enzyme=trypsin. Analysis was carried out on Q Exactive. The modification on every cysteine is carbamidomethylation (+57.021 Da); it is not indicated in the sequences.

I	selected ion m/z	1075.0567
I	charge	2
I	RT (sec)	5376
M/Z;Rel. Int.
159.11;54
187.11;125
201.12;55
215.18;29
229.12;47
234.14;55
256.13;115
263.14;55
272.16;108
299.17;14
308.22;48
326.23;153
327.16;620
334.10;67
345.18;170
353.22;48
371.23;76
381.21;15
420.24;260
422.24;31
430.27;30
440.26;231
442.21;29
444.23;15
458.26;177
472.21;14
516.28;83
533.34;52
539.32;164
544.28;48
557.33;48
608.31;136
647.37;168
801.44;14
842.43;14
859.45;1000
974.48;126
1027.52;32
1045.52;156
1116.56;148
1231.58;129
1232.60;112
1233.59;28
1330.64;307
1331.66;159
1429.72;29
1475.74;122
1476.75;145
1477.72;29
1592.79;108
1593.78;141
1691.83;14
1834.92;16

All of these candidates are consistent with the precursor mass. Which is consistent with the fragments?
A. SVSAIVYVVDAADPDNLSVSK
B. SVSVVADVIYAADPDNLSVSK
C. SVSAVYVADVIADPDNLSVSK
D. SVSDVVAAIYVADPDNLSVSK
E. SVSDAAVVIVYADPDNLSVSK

A, which is SVSAIVYVVDAADPDNLSVSK. Compare the matched b and y ions: 17 for A, 9 for B, 9 for C, 8 for D and 8 for E.

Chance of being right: 99%
Peak annotations: a2+ at 159.11, b2+ at 187.11, internal LS at 201.12, y2+ at 234.14, b3-H2O+ at 256.13, internal VY at 263.14, internal SAI at 272.16, b4+ at 345.18, internal VSAI at 371.23, y4+ at 420.24, a5+ at 430.27, b5-H2O+ at 440.26, b5+ at 458.26, y5+ at 533.34, b6-H2O+ at 539.32, b6+ at 557.33, y6+ at 647.37, b8-H2O+ at 801.44, y8-NH3+ at 842.43, y8+ at 859.45, y9+ at 974.48, y10-H2O+ at 1027.52, y10+ at 1045.52, y11+ at 1116.56, y12+ at 1231.58, y13+ at 1330.64, y14+ at 1429.72, y15+ at 1592.79, y15+ iso1 at 1593.78, y16+ at 1691.83